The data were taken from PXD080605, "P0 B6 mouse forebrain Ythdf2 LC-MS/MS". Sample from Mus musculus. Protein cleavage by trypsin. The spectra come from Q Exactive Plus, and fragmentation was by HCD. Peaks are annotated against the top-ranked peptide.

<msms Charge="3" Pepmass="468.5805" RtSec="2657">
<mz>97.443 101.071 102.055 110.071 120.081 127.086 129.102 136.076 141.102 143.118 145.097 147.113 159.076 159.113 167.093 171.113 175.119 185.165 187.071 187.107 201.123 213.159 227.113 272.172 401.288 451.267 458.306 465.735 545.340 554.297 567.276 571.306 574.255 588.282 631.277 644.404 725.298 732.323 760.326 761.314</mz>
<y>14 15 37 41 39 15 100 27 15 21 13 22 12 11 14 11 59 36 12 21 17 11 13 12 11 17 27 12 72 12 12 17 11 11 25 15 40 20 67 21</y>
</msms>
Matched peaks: 102.055 = Imm-E | 175.119 = y(1)+ | 227.113 = b(2)-NH3+ | 401.288 = y(3)+ | 458.306 = y(4)+ | 545.340 = y(5)+ | 574.255 = b(5)+ | 631.277 = b(6)+ | 644.404 = y(6)+ | 732.323 = a(7)+ | 760.326 = b(7)+
Possible identities:
1) SRSGE(+57.02)GEVSGLLR, probability 45%
2) (+57.02)-SRSGEGEVSGLLR, probability 20%